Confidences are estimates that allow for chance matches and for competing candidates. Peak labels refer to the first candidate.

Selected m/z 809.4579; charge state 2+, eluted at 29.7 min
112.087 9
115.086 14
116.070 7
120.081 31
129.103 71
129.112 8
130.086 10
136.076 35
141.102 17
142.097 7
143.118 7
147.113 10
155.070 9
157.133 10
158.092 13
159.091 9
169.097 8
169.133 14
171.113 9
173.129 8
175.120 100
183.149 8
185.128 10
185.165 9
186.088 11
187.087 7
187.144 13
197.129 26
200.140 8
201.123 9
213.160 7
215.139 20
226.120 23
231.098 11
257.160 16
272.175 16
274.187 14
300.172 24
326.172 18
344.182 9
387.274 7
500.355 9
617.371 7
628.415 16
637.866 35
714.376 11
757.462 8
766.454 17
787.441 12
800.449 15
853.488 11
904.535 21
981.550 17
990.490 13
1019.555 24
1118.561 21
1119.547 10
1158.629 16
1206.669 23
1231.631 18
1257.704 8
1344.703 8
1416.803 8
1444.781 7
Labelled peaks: 175.120 y1 +R | 274.187 y2 +V | 387.274 y3 +I | 500.355 y4 +L | 628.415 y5 +Q | 757.462 y6 +E | 904.535 y7 +F | 1019.555 y8 +D | 637.866 y10^2 +VR | 215.139 b2 +LT | 344.182 b3 +E | 714.376 b6 +VRD | 990.490 b8 +FE | 1118.561 b9 +Q | 1231.631 b10 +L | 1344.703 b11 +I | 158.092 y1-NH3 | 257.160 y2-NH3 | 1158.629 y9-NH3 | 1257.704 y10-NH3 | 197.129 b2-H2O | 326.172 b3-H2O | 187.144 a2 | 800.449 parent-H2O^2 | 185.165 int. IV-CO | 213.160 int. IV | 231.098 int. TE | 112.087 Imm-R-NH3 | 120.081 Imm-F | 129.112 Imm-R
Sequences that fit: {"LTEVRDFEQLIVR": 0.99}
Formula: C72H120N20O22
Theoretical neutral mass: 1616.8886 Da
Mass error: +7.8 ppm
Matched intensity: 53%
Bond coverage: 10 of 12
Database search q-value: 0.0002
Protein match: Multidrug efflux system protein (NITMOv2_0025, A0A0K2G6J6)
Location: 242-254
Organism: Nitrospira moscoviensis
Order taken from the database: L1-T2, V4-R5

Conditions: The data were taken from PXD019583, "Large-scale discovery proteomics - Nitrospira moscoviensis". The analysed material came from Nitrospira moscoviensis. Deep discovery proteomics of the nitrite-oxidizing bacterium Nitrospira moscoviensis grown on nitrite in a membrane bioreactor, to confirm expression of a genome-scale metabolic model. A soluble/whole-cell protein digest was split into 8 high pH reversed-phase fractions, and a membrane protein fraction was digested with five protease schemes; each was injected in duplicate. The sample: strain: M-1; genome: NZ_CP011801.1; material: cells; medium: NOB mineral salts medium with nitrite; setting: membrane bioreactor, steady state; extract: membrane protein fraction (DDM solubilised). Cleavage enzyme: trypsin. MS instrument: Q Exactive.